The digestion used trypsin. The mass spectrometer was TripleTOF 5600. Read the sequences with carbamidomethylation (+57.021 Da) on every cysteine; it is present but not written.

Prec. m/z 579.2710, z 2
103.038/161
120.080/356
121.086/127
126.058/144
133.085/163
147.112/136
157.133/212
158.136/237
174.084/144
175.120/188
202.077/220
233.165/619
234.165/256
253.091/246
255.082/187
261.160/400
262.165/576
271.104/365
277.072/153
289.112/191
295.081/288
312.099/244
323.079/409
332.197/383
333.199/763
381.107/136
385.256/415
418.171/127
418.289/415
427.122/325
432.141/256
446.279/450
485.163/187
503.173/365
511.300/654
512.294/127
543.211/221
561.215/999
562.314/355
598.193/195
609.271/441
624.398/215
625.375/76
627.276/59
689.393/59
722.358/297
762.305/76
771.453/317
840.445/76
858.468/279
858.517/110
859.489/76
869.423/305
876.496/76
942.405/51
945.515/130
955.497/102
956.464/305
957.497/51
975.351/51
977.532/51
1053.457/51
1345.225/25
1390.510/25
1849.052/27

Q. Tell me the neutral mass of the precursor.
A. The value is 1156.527 Da, the product of (m/z − 1.00728) and 2.

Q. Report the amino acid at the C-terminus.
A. R = arginine.

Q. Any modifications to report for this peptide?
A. Yes. To be listed: phosphorylation on S7.

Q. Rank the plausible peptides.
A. NSSFIGS[+79.9663]PLR
Chance of being right: 99%

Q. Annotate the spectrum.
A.
120.080	F immonium
174.084	a2
175.120	y1
271.104	b3-H2O
289.112	b3
385.256	y3
418.171	b4-H2O
511.300	y5-H3PO4
609.271	y5
722.358	y6
771.453	y7-H3PO4
858.468	y8-H3PO4
869.423	y7
945.515	y9-H3PO4
956.464	y8